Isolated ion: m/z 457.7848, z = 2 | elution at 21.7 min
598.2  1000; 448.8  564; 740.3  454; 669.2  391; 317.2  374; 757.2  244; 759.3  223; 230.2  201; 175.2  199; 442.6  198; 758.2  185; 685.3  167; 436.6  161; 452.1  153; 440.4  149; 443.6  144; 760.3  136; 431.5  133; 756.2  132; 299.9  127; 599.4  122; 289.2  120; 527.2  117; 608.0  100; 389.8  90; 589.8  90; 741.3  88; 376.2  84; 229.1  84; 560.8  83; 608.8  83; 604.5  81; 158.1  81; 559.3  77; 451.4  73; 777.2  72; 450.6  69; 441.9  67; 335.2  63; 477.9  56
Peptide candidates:
  [+229.1629]-SPIAAAR (confidence 0.90)
Modified residues: a TMT 6/10/11-plex tag on the N-terminus; Mass error: +0.3 ppm; Share of listed intensity explained: 53%; Cleavages seen: 4 of 6; Protein match: SH3 and multiple ankyrin repeat domains protein 3 (Shank3, Q4ACU6); Position in protein: 1529-1535; Organism: Mus musculus; Measured neutral mass: 913.555 Da; Order not shown by the fragments: P2-I3
Identified fragments: y1-NH3 158.1; y1 175.2; y2-NH3 229.1; a1 289.2; y6 2+ or y3-NH3 299.9; y3 or b1 317.2; parent-H2O 2+ 448.8; b3 527.2; y6 598.2; y6 M+1 599.4; b5 669.2; b6 740.3; b6 M+1 741.3

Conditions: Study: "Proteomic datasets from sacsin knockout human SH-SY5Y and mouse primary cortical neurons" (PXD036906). The sample was obtained from Mus musculus. Protease used: trypsin. Fragmentation was carried out by CID. Fragment m/z values are accurate only to about 0.5.